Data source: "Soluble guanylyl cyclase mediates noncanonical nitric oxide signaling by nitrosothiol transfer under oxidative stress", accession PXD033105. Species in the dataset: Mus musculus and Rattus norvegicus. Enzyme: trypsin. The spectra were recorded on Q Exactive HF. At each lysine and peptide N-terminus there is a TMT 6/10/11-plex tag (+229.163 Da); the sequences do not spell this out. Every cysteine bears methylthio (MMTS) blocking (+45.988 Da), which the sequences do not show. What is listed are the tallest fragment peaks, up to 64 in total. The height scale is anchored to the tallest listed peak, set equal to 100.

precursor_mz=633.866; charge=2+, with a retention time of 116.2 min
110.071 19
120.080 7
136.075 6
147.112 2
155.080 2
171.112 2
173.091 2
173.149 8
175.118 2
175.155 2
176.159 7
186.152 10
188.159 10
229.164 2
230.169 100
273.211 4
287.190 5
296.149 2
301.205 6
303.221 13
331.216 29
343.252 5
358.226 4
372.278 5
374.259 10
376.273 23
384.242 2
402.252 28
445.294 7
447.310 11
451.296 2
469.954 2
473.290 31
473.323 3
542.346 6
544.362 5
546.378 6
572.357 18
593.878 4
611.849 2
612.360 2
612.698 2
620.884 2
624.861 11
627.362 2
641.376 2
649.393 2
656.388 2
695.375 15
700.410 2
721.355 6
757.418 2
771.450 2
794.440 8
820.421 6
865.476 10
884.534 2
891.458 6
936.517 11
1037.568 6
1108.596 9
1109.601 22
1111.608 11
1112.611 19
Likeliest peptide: TAAVCVAK
Confidence in the match: 99%
Modified residues: only the fixed ones
Molecular formula: C49[13C]8H101N11[15N]2O14S2
Bond coverage: 7 of 7
Fragment matches: 376.273 [y(1)]; 447.310 [y(2)]; 546.378 [y(3)]; 695.375 [y(4)]; 794.440 [y(5)]; 865.476 [y(6)]; 936.517 [y(7)]; 331.216 [b(1)]; 402.252 [b(2)]; 473.290 [b(3)]; 572.357 [b(4)]; 721.355 [b(5)]; 820.421 [b(6)]; 891.458 [b(7)]; 384.242 [b(2)-H2O]; 303.221 [a(1)]; 374.259 [a(2)]; 445.294 [a(3)]; 544.362 [a(4)]; 624.861 [precursor-H2O 2+]; 171.112 [internal-AV]; 230.169 [cleaved tag]